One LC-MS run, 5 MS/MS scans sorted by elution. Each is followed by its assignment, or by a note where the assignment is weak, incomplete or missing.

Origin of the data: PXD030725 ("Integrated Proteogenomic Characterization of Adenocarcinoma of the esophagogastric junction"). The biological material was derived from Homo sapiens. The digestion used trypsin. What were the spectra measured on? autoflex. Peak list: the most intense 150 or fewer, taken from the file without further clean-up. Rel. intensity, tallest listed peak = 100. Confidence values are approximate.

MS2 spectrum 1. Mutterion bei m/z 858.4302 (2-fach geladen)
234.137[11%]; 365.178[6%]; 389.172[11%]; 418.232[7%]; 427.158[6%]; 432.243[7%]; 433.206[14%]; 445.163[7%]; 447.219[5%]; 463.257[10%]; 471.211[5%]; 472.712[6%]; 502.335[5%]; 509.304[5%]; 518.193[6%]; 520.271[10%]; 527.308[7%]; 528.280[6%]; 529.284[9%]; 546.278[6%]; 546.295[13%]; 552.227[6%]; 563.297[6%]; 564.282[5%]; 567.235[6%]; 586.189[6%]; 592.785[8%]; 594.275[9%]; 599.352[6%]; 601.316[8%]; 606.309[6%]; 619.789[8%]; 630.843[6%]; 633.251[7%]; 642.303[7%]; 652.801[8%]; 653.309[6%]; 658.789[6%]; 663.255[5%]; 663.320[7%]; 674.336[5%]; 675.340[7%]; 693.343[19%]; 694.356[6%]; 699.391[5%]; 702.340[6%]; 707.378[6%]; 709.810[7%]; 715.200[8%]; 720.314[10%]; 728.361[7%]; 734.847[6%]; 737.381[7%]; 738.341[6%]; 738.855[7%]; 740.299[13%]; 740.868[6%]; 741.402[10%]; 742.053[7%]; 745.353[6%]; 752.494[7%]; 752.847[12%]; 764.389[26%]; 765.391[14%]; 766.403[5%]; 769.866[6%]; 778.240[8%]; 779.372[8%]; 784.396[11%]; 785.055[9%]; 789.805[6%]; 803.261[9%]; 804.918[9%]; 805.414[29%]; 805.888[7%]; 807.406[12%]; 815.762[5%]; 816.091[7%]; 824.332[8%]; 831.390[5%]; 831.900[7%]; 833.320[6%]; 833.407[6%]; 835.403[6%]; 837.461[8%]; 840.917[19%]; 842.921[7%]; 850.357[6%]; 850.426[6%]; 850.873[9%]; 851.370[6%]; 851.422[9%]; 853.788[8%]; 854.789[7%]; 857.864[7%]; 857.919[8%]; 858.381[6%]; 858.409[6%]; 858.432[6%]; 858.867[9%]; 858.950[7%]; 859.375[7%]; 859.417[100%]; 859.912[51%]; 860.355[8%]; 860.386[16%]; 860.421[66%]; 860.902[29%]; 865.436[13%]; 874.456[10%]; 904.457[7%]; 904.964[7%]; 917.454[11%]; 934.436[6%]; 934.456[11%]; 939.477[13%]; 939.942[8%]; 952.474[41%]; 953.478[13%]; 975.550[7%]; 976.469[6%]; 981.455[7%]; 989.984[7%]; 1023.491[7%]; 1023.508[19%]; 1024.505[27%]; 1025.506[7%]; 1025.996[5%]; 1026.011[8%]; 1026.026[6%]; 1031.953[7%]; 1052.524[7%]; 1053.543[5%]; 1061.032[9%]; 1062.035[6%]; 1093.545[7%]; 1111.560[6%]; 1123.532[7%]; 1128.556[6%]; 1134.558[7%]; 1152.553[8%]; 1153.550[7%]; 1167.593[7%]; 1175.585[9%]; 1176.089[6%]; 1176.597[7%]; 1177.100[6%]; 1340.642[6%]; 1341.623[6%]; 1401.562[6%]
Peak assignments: b4 at 463.257, b5-H2O at 546.295, b6-H2O at 675.340, b6 at 693.343, y6 at 707.378, b7 at 764.389, b7 13C at 765.391, b8-H2O at 833.407, b8 at 851.422, precursor++ at 858.432, y8 at 865.436, b9-H2O at 934.456, b9 at 952.474, b9 13C at 953.478, y10 at 1023.508, b11 at 1123.532, y11-H2O at 1134.558, y11 at 1152.553, y11 13C at 1153.550, y13 at 1340.642
Suggested sequence: VIYSTEASTGNM(ox)VISK
Chance of being right: 99%
PTMs: oxidation on M12
Molecular formula: C73H122N18O27S
Matched intensity: 17%
Backbone bonds with an ion: 9 of 15
Protein's organism: Homo sapiens
Neutral mass: 1714.846 Da
Residues whose order the peaks leave open: V1-Y3, M12-K16

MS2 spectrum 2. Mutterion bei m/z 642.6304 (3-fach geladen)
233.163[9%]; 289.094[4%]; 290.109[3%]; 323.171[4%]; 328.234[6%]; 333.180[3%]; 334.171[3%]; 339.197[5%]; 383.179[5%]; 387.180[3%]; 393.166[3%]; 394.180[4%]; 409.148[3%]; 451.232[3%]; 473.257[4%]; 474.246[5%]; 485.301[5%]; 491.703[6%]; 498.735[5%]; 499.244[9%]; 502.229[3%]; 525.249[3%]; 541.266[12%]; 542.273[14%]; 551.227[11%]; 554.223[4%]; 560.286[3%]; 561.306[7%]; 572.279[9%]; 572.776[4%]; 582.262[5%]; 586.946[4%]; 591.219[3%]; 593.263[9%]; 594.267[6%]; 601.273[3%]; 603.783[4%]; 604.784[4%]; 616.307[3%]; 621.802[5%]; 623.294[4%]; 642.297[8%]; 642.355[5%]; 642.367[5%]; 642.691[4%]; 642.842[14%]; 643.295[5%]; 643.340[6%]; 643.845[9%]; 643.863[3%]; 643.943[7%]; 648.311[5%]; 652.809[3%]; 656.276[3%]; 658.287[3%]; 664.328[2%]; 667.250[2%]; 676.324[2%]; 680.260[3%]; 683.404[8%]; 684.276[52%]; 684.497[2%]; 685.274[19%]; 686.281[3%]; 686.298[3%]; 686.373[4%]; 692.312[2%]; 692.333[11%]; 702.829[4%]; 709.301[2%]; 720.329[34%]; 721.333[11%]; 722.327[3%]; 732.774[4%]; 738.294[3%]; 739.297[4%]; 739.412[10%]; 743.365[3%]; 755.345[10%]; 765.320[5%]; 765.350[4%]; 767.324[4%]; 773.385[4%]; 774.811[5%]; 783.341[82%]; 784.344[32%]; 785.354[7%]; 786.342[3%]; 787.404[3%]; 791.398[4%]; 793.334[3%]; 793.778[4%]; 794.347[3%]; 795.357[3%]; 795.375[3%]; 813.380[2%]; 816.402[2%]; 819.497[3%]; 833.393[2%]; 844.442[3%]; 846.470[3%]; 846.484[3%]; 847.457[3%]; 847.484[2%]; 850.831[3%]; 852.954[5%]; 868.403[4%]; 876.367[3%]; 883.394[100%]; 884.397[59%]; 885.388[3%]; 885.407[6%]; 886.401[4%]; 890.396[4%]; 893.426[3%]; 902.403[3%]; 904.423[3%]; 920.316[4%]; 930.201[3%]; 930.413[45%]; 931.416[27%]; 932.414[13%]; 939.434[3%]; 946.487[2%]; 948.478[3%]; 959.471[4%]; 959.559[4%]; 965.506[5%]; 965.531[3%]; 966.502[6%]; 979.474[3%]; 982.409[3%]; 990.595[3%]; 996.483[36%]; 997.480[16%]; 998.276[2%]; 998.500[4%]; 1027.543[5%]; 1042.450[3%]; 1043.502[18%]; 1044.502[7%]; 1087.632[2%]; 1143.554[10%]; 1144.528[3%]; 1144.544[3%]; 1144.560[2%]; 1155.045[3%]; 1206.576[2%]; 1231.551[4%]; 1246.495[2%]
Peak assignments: internal C(cam)Q at 289.094, y3 at 333.180, y8++ at 498.735, internal YC(cam)QV at 551.227, y9++ at 572.279, y9++ 13C at 572.776, b10++ at 603.783, y10++ at 621.802, a6 at 656.276, b6 at 684.276, b6 13C at 685.274, b6 13C2 at 686.281, y6 at 720.329, y6 13C at 721.333, a7 at 755.345, b7-H2O at 765.320, b7 at 783.341, b7 13C at 784.344, b7 13C2 at 785.354, y13-NH3++ at 786.342, y7 at 883.394, y7 13C at 884.397, y7 13C2 at 885.407, b15++ at 890.396, b8 at 930.413, b8 13C at 931.416, b8 13C2 at 932.414, y8-NH3 at 979.474, y8 at 996.483, y8 13C at 997.480, b9 at 1043.502, b9 13C at 1044.502, y9 at 1143.554, y9 13C at 1144.560, b10 at 1206.576
Suggested sequence: HISEGC(cam)VFIYC(cam)QVGEK
Chance of being right: 90%
PTMs: carbamidomethylation on C6 and carbamidomethylation on C11
Molecular formula: C84H128N22O26S2
Matched intensity: 57%
Backbone bonds with an ion: 7 of 15
Protein's organism: Homo sapiens
Neutral mass: 1924.869 Da
Residues whose order the peaks leave open: H1-C6, C11-V13, G14-E15

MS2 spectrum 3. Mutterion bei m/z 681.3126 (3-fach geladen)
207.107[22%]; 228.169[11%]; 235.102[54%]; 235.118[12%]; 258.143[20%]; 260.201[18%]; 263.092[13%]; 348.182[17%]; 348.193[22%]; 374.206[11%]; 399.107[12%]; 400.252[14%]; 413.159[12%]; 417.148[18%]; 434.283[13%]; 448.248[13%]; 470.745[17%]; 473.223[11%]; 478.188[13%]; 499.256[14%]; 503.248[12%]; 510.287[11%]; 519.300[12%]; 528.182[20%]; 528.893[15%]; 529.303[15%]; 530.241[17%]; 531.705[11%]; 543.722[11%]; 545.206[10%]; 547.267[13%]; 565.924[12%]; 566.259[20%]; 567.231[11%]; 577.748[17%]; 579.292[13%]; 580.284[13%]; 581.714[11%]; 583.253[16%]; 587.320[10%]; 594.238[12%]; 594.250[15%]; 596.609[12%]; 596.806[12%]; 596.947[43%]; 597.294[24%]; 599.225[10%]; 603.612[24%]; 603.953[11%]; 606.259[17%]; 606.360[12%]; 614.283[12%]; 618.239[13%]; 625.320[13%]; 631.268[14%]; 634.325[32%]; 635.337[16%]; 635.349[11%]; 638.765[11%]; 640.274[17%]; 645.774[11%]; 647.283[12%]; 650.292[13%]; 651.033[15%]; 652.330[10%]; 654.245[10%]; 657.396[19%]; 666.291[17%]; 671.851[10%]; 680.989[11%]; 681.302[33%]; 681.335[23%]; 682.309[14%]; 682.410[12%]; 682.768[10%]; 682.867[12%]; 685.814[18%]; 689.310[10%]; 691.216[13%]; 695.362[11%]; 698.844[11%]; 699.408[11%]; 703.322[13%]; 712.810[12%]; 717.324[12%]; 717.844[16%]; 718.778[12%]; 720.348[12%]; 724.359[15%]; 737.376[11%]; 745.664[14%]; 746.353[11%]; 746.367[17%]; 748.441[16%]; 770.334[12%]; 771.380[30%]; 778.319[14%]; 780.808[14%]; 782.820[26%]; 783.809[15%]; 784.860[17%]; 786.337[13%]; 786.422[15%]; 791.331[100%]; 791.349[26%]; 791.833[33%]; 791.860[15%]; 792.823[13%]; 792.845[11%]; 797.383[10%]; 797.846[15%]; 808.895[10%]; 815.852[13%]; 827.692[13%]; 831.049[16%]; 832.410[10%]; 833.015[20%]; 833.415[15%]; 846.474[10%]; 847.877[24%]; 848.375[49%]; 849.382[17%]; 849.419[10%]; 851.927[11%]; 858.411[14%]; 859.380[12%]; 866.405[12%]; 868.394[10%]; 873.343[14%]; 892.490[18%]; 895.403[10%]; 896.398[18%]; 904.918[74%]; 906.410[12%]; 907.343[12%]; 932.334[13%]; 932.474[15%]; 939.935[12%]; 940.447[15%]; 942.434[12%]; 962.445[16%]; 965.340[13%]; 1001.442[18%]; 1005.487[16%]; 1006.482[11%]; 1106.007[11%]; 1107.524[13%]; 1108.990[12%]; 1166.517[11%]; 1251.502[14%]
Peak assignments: y2 at 260.201, b3 at 348.193, y9++ at 503.248, y5 at 519.300, y10++ at 583.253, y6 at 634.325, y11-NH3++ at 638.765, y11++ at 647.283, y7 at 771.380, y13-NH3++ at 782.820, y13++ at 791.331, y13++ 13C at 791.833, y14++ at 847.877, y8 at 858.411, y15-H2O++ at 895.403, y16++ at 939.935, y9 at 1005.487, y9 13C at 1006.482, b9-H2O at 1166.517
Suggested sequence: YALIC(cam)QQC(cam)FSHN(deam)GMALK
Chance of being right: 98%
PTMs: carbamidomethylation on C5, carbamidomethylation on C8 and deamidation on N12
Molecular formula: C88H136N24O26S3
Matched intensity: 18%
Backbone bonds with an ion: 11 of 16
Protein's organism: Homo sapiens
Neutral mass: 2040.916 Da
Residues whose order the peaks leave open: A2-L3, C5-Q6, G13-A15, L16-K17

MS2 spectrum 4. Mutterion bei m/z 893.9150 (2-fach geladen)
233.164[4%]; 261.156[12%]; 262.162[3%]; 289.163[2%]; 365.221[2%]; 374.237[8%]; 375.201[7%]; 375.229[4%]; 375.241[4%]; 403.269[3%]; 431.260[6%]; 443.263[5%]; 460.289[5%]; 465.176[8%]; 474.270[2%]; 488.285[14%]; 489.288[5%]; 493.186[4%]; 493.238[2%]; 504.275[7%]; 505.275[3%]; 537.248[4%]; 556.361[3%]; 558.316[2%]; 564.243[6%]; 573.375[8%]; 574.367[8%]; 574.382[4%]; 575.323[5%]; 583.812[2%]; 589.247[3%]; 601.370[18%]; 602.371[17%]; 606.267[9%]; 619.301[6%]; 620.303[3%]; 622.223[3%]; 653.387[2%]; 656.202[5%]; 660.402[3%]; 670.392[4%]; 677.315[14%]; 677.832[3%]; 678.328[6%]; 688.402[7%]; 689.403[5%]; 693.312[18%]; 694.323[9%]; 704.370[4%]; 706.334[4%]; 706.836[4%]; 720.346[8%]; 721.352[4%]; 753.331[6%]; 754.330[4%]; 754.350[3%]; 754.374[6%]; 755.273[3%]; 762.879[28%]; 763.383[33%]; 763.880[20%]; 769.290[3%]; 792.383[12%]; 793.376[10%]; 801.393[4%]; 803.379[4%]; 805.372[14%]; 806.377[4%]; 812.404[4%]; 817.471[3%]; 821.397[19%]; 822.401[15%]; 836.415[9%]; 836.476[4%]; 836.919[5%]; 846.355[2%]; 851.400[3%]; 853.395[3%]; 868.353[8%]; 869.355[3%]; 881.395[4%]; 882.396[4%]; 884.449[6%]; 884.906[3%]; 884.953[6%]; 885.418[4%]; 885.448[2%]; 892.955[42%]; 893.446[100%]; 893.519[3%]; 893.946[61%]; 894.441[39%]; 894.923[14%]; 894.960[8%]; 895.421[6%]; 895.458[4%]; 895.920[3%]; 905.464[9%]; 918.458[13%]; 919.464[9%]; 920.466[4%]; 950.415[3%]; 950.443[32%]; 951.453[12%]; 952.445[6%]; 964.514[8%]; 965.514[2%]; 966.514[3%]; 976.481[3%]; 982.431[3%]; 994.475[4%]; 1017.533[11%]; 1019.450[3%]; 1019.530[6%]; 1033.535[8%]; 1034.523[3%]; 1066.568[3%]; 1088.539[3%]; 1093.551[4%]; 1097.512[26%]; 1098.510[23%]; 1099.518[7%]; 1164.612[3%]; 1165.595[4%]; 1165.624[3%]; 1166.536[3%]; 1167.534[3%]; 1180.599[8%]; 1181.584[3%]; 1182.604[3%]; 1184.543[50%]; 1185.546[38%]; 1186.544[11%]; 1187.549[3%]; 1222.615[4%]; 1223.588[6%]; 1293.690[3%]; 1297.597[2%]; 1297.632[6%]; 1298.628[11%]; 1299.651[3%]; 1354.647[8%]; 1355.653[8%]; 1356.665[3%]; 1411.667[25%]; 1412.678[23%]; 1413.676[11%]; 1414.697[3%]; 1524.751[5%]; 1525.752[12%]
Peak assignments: y2 at 289.163, b4 at 493.186, b5-NH3 at 589.247, b5 at 606.267, y6 at 693.312, b6 at 753.331, b6 13C at 754.330, y7 at 792.383, a7 at 853.395, b7 at 881.395, b7 13C at 882.396, precursor-NH3++ at 884.906, y8 at 905.464, b8-H2O at 976.481, b8 at 994.475, y9 at 1033.535, b9 at 1093.551, b10 at 1180.599, y11 at 1293.690
Suggested sequence: GQFC(cam)IFQLVSTESNR picked at isotope +1
Chance of being right: 65%
Neutral mass: 1785.815 Da (M+1 peak)

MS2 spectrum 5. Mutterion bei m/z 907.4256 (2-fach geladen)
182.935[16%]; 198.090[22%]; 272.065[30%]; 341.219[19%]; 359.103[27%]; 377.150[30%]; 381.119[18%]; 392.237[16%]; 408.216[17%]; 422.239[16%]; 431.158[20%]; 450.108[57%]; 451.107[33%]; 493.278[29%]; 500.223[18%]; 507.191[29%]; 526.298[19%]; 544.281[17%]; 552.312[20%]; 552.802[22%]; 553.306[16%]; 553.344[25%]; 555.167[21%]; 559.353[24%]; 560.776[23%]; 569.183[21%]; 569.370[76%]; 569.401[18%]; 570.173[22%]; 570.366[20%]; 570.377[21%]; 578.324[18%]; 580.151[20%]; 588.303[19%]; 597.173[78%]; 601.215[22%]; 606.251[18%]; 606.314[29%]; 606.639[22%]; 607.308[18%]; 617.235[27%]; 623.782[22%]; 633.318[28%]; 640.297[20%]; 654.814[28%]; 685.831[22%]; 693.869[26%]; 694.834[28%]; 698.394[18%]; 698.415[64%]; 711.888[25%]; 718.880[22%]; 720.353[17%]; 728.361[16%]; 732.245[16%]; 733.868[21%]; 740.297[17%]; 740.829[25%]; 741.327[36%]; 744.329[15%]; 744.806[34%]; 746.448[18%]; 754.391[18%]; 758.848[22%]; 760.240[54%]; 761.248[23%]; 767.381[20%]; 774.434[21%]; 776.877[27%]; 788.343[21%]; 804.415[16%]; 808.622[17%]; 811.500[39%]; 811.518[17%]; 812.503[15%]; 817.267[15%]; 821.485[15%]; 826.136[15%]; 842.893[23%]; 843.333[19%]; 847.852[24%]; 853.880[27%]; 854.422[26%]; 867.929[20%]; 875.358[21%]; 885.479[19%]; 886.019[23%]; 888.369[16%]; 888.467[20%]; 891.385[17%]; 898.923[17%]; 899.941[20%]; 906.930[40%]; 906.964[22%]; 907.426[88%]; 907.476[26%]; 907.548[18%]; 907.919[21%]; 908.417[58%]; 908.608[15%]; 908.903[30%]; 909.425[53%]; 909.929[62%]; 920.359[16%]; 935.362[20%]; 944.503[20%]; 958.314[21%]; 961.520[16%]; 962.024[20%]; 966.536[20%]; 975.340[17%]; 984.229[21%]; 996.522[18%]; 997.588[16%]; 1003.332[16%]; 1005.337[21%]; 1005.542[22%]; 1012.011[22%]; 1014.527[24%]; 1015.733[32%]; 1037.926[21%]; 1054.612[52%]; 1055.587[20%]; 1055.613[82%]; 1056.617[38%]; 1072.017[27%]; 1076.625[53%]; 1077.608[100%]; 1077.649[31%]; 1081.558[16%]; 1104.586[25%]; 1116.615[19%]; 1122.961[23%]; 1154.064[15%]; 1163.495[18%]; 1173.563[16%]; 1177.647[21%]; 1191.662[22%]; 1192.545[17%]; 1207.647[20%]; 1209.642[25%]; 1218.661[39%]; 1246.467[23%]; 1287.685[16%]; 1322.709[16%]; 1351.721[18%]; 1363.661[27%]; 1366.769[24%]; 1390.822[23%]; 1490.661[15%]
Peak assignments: b2-H2O at 272.065, b3 at 450.108, b3 13C at 451.107, a4 at 569.183, y5 at 569.370, b4 at 597.173, y6 at 698.415, a5 at 732.245, b5 at 760.240, b5 13C at 761.248, y7 at 811.500, y7 13C at 812.503, b6 at 817.267, a7 at 975.340, y8 at 997.588, b7 at 1003.332, y9 at 1054.612
Suggested sequence: C(cam)EC(cam)FYGWLEPLLAR
Chance of being right: 75%
Neutral mass: 1812.837 Da